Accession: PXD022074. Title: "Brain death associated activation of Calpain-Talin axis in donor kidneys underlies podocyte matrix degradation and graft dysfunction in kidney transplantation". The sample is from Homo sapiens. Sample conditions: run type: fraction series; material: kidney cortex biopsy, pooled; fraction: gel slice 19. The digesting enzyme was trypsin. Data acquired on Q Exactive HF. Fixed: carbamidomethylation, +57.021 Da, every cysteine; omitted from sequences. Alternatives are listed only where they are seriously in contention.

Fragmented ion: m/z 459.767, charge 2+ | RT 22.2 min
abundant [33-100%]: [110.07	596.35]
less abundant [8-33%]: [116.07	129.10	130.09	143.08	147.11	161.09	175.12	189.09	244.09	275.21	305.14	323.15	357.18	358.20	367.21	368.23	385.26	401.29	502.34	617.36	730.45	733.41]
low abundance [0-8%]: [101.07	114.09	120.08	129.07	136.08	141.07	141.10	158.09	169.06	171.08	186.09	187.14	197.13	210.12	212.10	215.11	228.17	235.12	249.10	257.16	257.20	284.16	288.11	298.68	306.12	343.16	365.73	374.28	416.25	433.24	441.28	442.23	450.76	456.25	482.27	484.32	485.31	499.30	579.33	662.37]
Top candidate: STLDQVKK - confident, 99%
PTMs: none; Formula: C39H71N11O14; Calculated monoisotopic mass: 917.5182 Da; Protein: Zinc finger matrin-type protein 2 (ZMAT2, Q96NC0); Protein positions: 117-124; Taxon: Homo sapiens; Precursor neutral mass: 917.519 Da
Matched peaks: 147.11: y1; 275.21: y2; 374.28: y3; 502.34: y4; 617.36: y5; 730.45: y6; 365.73: y6²⁺; 416.25: y7²⁺; 189.09: b2; 129.10: y1-H2O; 130.09: y1-NH3; 257.20: y2-H2O; 484.32: y4-H2O; 485.31: y4-NH3; 171.08: b2-H2O; 284.16: b3-H2O; 161.09: a2; 343.16: internal-DQV; 357.18: internal-LDQ; 456.25: internal-LDQV; 101.07: imm(Q)